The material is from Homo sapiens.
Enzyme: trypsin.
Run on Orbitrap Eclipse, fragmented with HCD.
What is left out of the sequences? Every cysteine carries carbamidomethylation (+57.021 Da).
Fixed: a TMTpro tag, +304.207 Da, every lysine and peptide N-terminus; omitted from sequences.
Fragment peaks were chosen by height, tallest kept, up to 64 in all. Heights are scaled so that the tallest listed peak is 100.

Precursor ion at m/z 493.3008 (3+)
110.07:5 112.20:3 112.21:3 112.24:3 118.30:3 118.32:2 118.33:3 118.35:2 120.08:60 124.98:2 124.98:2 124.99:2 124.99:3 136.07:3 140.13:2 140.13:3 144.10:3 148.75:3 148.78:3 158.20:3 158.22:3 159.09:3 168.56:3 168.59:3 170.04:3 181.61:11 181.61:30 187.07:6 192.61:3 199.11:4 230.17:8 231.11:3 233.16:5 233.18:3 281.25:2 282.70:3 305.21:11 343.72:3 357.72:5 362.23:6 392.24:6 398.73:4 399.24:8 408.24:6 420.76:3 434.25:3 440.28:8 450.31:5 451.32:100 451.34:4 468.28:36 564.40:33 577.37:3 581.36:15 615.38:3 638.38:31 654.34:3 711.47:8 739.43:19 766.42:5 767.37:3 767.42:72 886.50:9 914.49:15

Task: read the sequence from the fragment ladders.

The precursor, m/z 493.3008 with charge state 3+, has neutral mass 1476.881 Da.

The y ladder begins at 19.018 (water plus a proton) and is read from the C-terminus:
y1 451.32: +432.30 = K(+304.21)
y2 564.40: +113.08 = L/I
y3 711.47: +147.07 = F
Last y -> MH+ (whole peptide): 766.42 = an open gap

The b ions, taken from the N-terminus, build up from a proton (1.007):
b1 468.28: +467.27 = Y with the terminal +304.21
b2 581.36: +113.08 = L/I
b3 638.38: +57.02 = G
b4 767.42: +129.04 = E
b5 914.49: +147.07 = F
MH+ minus water minus the last b ion: 545.39 = a gap consistent with K(+304.21) + L/I

The peptide matched here is YLGEFLK; its mass is calculated as 1476.884 Da. The steps do not tell L from I, so the letters chosen there are not shown by the ladders.

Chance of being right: 0.95
Peak labels:
  451.32 y1
  564.40 y2
  282.70 y2 2+
  711.47 y3
  420.76 y4 2+
  468.28 b1
  581.36 b2
  638.38 b3
  767.42 b4
  914.49 b5
  440.28 a1
  739.43 a4
  886.50 a5
  187.07 internal GE
  120.08 Imm-F
  136.07 Imm-Y
  305.21 intact tag